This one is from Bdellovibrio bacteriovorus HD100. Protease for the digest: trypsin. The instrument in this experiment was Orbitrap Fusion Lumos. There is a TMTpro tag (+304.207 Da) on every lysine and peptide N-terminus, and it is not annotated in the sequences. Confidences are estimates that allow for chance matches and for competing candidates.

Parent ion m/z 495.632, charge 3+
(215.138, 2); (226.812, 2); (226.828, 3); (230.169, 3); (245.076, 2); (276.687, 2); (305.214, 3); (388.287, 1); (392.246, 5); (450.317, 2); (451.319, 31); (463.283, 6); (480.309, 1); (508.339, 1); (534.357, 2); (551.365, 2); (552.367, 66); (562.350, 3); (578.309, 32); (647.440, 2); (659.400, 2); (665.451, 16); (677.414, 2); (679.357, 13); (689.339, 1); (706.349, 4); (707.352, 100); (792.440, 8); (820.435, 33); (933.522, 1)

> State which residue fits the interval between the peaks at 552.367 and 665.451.
The observed gap, 113.084, agrees with the residue mass of leucine or isoleucine (L/I), 113.084.

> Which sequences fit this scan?
SADEIITK (0.99)

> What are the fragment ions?
451.319 = y1 +K, 552.367 = y2 +T, 276.687 = y2++, 665.451 = y3 +I, 392.246 = b1 +S, 463.283 = b2 +A, 578.309 = b3 +D, 707.352 = b4 +E, 820.435 = b5 +I, 933.522 = b6 +I, 534.357 = y2-H2O, 647.440 = y3-H2O, 689.339 = b4-H2O, 679.357 = a4, 792.440 = a5, 215.138 = internal IT, 245.076 = internal DE, 305.214 = intact tag

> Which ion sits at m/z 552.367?
m/z 552.367 corresponds to y2, i.e. the last 2 residues (TK), charge 1+.

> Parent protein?
Sco1/SenC family protein (Bd3223, Q6MID8), residues 202 to 209.

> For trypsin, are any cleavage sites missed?
It has none.